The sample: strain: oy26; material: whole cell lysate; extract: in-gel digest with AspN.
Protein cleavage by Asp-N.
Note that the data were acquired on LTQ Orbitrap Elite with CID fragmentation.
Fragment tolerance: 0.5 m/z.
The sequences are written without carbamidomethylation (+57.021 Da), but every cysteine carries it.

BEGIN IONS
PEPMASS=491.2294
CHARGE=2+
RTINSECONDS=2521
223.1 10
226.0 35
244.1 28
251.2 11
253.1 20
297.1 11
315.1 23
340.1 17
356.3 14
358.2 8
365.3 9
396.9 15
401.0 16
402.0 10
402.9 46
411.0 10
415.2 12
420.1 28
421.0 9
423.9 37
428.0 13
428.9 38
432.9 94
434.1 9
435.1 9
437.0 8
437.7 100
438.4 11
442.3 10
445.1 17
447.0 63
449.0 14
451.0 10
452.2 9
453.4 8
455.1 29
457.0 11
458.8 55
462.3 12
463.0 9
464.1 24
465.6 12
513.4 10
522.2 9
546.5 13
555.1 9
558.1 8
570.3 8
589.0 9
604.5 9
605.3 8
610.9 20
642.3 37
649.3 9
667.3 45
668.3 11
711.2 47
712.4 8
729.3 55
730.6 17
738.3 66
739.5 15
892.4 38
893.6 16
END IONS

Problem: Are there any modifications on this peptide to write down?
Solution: No modifications to list.

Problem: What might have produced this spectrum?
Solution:
* DKAPTESYA - 0.99

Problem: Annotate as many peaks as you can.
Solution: 226.0 b2-H2O, 244.1 b2, 253.1 y2, 297.1 b3-H2O, 315.1 b3, 340.1 y3, 570.3 y5, 642.3 b6, 649.3 y6-H2O, 667.3 y6, 668.3 y6 13C, 729.3 b7, 738.3 y7, 739.5 y7 13C, 892.4 b8

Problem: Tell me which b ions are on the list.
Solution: b2, b3, b6, b7 and b8.

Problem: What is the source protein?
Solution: 26S proteasome regulatory subunit 4 homolog (mts2, P36612), residues 183 to 191.

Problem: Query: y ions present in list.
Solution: y2, y3, y5, y6 and y7.

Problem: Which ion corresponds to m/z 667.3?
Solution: Ion: y6. m/z: 667.3. Corresponds to the last 6 residues (PTESYA), charge 1+.